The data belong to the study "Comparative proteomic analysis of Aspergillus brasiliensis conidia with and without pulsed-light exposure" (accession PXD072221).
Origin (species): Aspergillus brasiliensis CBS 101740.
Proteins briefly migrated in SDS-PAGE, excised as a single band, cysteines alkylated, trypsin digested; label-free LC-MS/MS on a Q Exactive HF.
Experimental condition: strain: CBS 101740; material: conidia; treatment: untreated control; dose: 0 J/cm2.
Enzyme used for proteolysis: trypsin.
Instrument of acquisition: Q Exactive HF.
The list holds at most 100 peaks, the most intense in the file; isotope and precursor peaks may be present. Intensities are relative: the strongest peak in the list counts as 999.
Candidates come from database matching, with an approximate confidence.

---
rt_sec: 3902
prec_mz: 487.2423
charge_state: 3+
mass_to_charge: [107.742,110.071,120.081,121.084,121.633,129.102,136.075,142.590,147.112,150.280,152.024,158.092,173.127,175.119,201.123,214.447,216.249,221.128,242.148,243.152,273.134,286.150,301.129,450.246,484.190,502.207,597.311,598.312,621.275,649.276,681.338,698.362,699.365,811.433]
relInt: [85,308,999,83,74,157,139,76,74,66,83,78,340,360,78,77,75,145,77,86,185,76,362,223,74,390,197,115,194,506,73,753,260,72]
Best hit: HYSNFLTFFQR
Reliability: 0.99
Modifications: none
Chemical formula: C70H94N18O17
Mass error: +0.4 ppm
Intensity explained: 79%
Cleavages seen: 7 of 10
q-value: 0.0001
Measured neutral mass: 1458.705 Da
Residues the ladder does not order: H1-Y2, S3-N4, F9-Q10
Assigned peaks:
| m/z | ion |
|---|---|
| 110.07 | Imm-H |
| 120.08 | Imm-F |
| 121.08 | Imm-F 13C |
| 136.08 | Imm-Y |
| 158.09 | y1-NH3+ |
| 175.12 | y1+ |
| 273.13 | a2+ |
| 286.15 | y2-NH3+ |
| 301.13 | b2+ |
| 450.25 | y3+ |
| 484.19 | b4-H2O+ |
| 502.21 | b4+ |
| 597.31 | y4+ |
| 598.31 | y4+ 13C |
| 621.28 | a5+ |
| 649.28 | b5+ |
| 681.34 | y5-NH3+ |
| 698.36 | y5+ |
| 699.37 | y5+ 13C |
| 811.43 | y6+ |